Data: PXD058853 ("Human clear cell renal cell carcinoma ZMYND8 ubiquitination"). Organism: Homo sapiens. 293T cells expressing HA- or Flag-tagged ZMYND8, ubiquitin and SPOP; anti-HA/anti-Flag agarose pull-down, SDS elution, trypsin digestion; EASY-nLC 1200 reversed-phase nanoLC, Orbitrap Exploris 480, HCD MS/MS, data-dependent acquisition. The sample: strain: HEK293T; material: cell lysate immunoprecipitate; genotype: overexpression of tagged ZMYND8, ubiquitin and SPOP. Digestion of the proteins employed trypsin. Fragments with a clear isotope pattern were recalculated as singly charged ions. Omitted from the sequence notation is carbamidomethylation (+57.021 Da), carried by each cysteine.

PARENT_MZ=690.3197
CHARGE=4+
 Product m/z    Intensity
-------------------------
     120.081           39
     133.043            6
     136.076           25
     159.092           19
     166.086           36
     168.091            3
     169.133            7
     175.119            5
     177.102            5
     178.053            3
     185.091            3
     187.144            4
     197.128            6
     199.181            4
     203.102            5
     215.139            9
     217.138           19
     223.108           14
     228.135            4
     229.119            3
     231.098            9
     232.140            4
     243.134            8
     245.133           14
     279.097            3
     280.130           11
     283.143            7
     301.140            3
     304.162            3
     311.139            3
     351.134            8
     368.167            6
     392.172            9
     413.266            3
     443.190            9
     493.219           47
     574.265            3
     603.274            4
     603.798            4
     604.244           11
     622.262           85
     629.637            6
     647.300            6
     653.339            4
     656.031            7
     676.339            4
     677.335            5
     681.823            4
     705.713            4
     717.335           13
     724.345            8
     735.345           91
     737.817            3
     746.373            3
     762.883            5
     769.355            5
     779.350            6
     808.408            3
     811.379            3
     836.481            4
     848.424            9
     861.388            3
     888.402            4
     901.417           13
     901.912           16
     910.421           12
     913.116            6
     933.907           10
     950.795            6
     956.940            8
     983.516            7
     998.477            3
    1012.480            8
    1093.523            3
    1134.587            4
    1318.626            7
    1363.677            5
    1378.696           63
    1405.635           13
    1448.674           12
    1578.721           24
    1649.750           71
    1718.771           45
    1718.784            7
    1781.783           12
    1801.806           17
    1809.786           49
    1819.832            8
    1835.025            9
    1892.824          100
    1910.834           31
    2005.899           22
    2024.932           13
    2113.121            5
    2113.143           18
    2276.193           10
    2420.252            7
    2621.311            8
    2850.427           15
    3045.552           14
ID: MLLSDFSHHHIEMACTLLETCGR (0.99)
Elemental formula: C116H184N34O36S4; Calculated monoisotopic mass: 2757.2495 Da; Precursor mass error: +0.1 ppm; Intensity explained: 54%; Bond coverage: 14 of 22; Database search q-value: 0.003; Protein match: Regulator of nonsense transcripts 2 (UPF2, Q9HAU5); Residues: 690-712; Measured neutral mass: 2757.250 Da; Residues the ladder does not order: M1-L2, L3-H10
Fragment ions:
  175.119 y1
  232.140 y2
  392.172 y3
  493.219 y4
  622.262 y5
  735.345 y6
  848.424 y7
  245.133 b2
  603.274 b10^2
  1318.626 b11
  724.345 b12^2
  1578.721 b13
  1649.750 b14
  1809.786 b15
  1910.834 b16
  604.244 y5-18
  717.335 y6-18
  647.300 y11-18^2
  1892.824 b16-18
  2005.899 b17-18
  217.138 a2
  1781.783 a15
  187.144 internal TL-28
  197.128 internal TL-18
  203.102 internal ET-28
  215.139 internal TL
  231.098 internal ET
  243.134 internal IE
  120.081 imm(F)
  133.043 imm(C(cam))